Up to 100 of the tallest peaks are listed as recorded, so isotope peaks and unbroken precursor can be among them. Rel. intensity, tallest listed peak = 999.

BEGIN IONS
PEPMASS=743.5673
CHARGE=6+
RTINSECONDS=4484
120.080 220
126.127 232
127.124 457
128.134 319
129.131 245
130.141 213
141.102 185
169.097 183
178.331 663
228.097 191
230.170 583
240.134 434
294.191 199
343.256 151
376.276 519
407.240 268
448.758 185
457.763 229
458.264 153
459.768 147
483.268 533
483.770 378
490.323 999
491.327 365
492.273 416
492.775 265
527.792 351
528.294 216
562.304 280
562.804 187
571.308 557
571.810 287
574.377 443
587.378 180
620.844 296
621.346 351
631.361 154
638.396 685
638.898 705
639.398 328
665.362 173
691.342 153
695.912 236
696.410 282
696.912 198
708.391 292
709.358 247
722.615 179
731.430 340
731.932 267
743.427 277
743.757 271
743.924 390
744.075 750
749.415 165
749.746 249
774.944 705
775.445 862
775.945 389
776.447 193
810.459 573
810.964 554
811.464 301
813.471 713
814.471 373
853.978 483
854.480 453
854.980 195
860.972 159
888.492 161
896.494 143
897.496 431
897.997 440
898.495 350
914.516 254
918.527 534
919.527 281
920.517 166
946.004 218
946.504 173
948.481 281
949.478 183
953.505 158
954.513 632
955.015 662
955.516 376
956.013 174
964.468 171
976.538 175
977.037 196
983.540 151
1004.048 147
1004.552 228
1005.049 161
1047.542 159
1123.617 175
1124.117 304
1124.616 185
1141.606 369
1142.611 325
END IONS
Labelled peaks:
376.276  y1 +K(tmt)
708.391  y4 +SNM
918.527  y6 +PL
459.768  y6²⁺
638.396  y7²⁺ +K(tmt)
695.912  y8²⁺ +D
731.430  y9²⁺ +A
774.944  y10²⁺ +S
810.459  y11²⁺ +A
853.978  y12²⁺ +S
897.496  y13²⁺ +S
954.513  y14²⁺ +N
1004.048  y15²⁺ +V
1123.617  y18²⁺ +PAA
749.415  y18³⁺
343.256  b1 +(tmt)-I
490.323  b2 +F
587.378  b3 +P
813.471  b5 +PE
914.516  b6 +T
888.492  y13-H2O²⁺
946.004  y14-NH3²⁺
983.540  b7-H2O
1141.606  b9-H2O
141.102  int(AP-CO)
169.097  int(AP)
240.134  int(APA)
631.361  int(SADK(tmt))
120.080  Imm-F
230.170  cleaved tag
126.127  reporter
127.124  reporter
128.134  reporter
129.131  reporter
130.141  reporter
491.327  b2 iso1
638.898  y7²⁺ iso1
639.398  y7²⁺ iso2
696.410  y8²⁺ iso1
696.912  y8²⁺ iso2
731.932  y9²⁺ iso1
749.746  y18³⁺ iso1
775.445  y10²⁺ iso1
775.945  y10²⁺ iso2
776.447  y10²⁺ iso3
810.964  y11²⁺ iso1
811.464  y11²⁺ iso2
814.471  b5 iso1
854.480  y12²⁺ iso1
854.980  y12²⁺ iso2
897.997  y13²⁺ iso1
898.495  y13²⁺ iso2
919.527  y6 iso1
946.504  y14-NH3²⁺ iso1
955.015  y14²⁺ iso1
955.516  y14²⁺ iso2
956.013  y14²⁺ iso3
1004.552  y15²⁺ iso1
1005.049  y15²⁺ iso2
1124.117  y18²⁺ iso1
1124.616  y18²⁺ iso2
1142.611  b9-H2O iso1
Best hit: (tmt)-IFPPETSASVAATPPPSTASAPAAVNSSASADK(tmt)PLSNMK(tmt) with an M+1 precursor
ID confidence: 99%
Mods: a TMT 6/10/11-plex tag on the N-terminus, a TMT 6/10/11-plex tag on K33 and a TMT 6/10/11-plex tag on K39
Bond coverage: 18 of 38
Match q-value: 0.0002
Protein: Poly [ADP-ribose] polymerase 1 (PARP1, P09874)
Residues: 356-394
Precursor neutral mass: 4455.360 Da (M+1 peak)

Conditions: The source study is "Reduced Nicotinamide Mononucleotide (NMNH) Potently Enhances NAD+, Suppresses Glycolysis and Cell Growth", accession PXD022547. Taxon: Homo sapiens. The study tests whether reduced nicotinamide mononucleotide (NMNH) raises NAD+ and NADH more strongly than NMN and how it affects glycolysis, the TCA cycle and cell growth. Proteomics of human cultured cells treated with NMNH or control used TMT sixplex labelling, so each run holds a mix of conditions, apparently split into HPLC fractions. Recorded for this sample: material: cultured cells. Proteolytic enzyme: trypsin. Acquisition: HCD on Orbitrap Fusion Lumos.